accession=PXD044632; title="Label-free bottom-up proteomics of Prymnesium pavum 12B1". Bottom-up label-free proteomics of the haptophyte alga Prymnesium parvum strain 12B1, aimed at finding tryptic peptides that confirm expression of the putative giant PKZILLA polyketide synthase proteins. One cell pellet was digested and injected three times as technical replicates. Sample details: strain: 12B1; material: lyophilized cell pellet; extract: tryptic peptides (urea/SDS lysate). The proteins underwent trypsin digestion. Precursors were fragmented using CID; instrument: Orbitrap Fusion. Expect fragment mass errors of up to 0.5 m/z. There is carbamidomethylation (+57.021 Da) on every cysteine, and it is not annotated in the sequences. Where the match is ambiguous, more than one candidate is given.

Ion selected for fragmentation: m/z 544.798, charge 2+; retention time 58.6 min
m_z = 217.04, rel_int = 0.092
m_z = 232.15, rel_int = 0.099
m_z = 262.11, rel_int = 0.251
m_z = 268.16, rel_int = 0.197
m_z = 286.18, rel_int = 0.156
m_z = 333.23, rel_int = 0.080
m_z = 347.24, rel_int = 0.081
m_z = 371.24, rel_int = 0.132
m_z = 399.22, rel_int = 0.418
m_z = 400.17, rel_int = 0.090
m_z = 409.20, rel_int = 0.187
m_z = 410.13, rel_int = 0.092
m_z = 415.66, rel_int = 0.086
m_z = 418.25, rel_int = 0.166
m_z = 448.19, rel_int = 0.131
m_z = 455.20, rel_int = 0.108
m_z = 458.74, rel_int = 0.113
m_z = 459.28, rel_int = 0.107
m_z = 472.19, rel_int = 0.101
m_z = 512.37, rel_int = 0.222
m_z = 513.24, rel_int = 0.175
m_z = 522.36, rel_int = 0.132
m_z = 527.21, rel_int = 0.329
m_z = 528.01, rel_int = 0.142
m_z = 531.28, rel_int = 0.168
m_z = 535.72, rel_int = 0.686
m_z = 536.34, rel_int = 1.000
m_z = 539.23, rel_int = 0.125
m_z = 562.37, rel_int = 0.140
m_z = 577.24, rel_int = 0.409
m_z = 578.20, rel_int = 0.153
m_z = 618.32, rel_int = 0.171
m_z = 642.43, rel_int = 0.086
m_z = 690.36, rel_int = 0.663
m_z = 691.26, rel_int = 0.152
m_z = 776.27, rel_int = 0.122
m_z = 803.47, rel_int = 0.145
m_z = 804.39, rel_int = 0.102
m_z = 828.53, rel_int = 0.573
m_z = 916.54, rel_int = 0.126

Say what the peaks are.
333.23 y(3); 448.19 y(4); 577.24 y(5); 690.36 y(6); 803.47 y(7); 916.54 y(8); 458.74 y(8)++; 286.18 b(3); 399.22 b(4); 512.37 b(5); 268.16 b(3)-H2O; 371.24 a(4); 535.72 p-H2O++; 400.17 b(4) isotope; 578.20 y(5) isotope; 691.26 y(6) isotope

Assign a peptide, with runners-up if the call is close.
* ATLILEDGTR (confidence 0.99)

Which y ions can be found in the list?
y3, y4, y5, y6, y7 and y8.

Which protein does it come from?
Carbamoyl-phosphate synthase (glutamine-hydrolyzing) (AB1Y20_015083, A0AB34JXG6), residues 78 to 87.

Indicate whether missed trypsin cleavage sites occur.
Missed sites: 0.

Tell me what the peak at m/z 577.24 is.
m/z 577.24, ion y(5), the last 5 residues (EDGTR), charge 1+.